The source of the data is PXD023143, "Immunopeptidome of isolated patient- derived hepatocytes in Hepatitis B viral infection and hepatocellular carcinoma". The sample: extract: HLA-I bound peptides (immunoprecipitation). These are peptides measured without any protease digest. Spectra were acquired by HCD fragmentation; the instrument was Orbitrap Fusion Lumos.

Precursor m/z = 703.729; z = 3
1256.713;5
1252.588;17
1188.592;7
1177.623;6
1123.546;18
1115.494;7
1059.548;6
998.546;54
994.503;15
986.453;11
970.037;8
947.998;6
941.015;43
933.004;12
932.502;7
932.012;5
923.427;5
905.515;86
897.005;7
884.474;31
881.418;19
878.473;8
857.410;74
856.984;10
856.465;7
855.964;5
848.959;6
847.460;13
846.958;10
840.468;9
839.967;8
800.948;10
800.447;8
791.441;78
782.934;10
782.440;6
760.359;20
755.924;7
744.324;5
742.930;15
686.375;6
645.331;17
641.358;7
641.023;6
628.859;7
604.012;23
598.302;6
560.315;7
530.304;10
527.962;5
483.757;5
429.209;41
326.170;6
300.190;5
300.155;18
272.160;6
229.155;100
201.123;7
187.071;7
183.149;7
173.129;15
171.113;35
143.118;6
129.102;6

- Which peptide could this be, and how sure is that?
  - IGEPIDERGPIKTKQFAPI (firm)

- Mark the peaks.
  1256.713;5 n/a
1252.588;17 n/a
1188.592;7 n/a
1177.623;6 b11
1123.546;18 n/a
1115.494;7 n/a
1059.548;6 n/a
998.546;54 y18²⁺
994.503;15 n/a
986.453;11 n/a
970.037;8 y17²⁺
947.998;6 n/a
941.015;43 b17²⁺
933.004;12 b17-NH3²⁺ isotope
932.502;7 b17-NH3²⁺
932.012;5 b17-H2O²⁺
923.427;5 n/a
905.515;86 y16²⁺
897.005;7 y16-NH3²⁺
884.474;31 n/a
881.418;19 n/a
878.473;8 n/a
857.410;74 n/a
856.984;10 y15²⁺
856.465;7 n/a
855.964;5 n/a
848.959;6 n/a
847.460;13 n/a
846.958;10 n/a
840.468;9 n/a
839.967;8 n/a
800.948;10 y14²⁺ isotope
800.447;8 y14²⁺
791.441;78 y14-H2O²⁺
782.934;10 n/a
782.440;6 n/a
760.359;20 n/a
755.924;7 n/a
744.324;5 n/a
742.930;15 y13²⁺
686.375;6 n/a
645.331;17 n/a
641.358;7 n/a
641.023;6 n/a
628.859;7 n/a
604.012;23 y16³⁺
598.302;6 n/a
560.315;7 n/a
530.304;10 n/a
527.962;5 n/a
483.757;5 n/a
429.209;41 n/a
326.170;6 PID internal
300.190;5 y3
300.155;18 b3
272.160;6 a3
229.155;100 y2
201.123;7 n/a
187.071;7 GE internal
183.149;7 n/a
173.129;15 n/a
171.113;35 b2
143.118;6 a2
129.102;6 n/a
Looks chimeric with: SLLM[+15.9949]HPDALEEPDDQNRI, charge 3, m/z 703.67; its peaks: 201.123 = b2 | 530.304 = y4 | 598.302 = b5 | 645.331 = y5 | 760.359 = y6 | 857.410 = y7 | 881.418 = b8 | 986.453 = y8 | 994.503 = b9 | 1115.494 = y9 | 1123.546 = b10 | 1252.588 = b11